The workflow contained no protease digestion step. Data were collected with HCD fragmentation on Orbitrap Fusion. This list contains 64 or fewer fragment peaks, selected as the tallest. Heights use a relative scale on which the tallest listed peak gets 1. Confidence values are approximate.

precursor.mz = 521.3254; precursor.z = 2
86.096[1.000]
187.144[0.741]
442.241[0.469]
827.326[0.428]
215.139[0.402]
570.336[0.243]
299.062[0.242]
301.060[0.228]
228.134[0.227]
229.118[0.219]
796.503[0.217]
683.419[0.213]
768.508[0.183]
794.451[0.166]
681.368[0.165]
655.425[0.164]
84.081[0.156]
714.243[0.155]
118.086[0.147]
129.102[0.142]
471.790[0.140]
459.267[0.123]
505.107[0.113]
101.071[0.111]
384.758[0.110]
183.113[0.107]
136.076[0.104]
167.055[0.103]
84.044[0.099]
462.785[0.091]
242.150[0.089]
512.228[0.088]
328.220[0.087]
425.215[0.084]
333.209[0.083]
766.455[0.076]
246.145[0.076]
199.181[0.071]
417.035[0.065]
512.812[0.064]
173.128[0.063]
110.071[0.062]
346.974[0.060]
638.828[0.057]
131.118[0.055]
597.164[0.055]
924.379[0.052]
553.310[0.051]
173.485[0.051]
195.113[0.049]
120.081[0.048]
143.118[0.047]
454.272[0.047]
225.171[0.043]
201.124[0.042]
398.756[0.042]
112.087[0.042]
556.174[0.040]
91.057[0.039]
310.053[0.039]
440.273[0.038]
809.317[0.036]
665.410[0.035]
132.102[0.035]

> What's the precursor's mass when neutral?
Take the m/z, subtract 1.00728, multiply what remains by 2, and you get 1040.636 Da.

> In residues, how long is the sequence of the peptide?
It has 9 residues.

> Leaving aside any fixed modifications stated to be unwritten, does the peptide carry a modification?
No, none to report.

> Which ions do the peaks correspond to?
84.044,immonium Q-NH3
84.081,immonium K-NH3
86.096,immonium L/I
101.071,immonium Q
112.087,immonium R-NH3
118.086,y1
228.134,y2-H2O
229.118,y2-NH3
246.145,y2
333.209,b6-H2O++
398.756,b7++
425.215,b4-NH3
442.241,b4
454.272,b8-NH3++
462.785,b8++
512.812,prec-NH3++
553.310,b5-NH3
570.336,b5
655.425,a6
665.410,b6-H2O
683.419,b6
768.508,a7
796.503,b7

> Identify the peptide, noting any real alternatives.
RLGDKILQV
Probability: 99%